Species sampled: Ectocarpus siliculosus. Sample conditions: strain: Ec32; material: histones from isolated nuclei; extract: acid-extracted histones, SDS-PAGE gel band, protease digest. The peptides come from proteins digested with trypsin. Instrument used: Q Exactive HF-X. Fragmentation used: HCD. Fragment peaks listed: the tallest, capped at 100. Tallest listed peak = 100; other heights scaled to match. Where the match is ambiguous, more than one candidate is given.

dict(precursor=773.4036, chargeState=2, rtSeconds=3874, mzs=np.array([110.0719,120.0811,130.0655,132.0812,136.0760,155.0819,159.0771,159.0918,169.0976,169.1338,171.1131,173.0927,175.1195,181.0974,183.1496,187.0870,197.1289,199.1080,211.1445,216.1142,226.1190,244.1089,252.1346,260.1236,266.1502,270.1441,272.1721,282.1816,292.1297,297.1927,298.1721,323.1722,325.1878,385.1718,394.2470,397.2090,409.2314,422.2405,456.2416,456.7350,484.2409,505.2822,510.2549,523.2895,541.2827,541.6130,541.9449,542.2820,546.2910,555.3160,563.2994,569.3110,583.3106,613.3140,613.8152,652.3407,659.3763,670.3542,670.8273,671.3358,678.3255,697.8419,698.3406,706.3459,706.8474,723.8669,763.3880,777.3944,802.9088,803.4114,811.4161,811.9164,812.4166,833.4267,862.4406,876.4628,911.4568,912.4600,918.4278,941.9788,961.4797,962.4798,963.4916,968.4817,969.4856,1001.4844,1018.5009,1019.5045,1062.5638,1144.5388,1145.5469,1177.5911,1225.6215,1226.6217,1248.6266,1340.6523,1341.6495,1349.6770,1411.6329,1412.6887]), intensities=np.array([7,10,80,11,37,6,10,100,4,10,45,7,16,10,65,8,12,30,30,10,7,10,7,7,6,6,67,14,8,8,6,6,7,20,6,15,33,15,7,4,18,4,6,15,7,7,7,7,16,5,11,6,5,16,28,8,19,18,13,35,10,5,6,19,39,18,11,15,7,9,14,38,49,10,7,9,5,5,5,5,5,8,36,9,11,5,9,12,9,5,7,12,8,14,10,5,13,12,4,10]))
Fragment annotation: 175.12 = y1 +R | 563.30 = y4 +LTC[Propionamide] | 678.33 = y5 +D | 777.39 = y6 +V | 876.46 = y7 +V | 963.49 = y8 +S | 1062.56 = y9 +V | 1177.59 = y10 +D | 1248.63 = y11 +A | 1349.68 = y12 +T | 723.87 = y13^2+ +P | 197.13 = b2 +VP | 484.24 = b5 +TAD | 583.31 = b6 +V | 169.13 = a2 | 555.32 = a6
Likeliest peptide: VPTADVSVVDLTC[Propionamide]R
Probability: 0.40
Competing matches: none found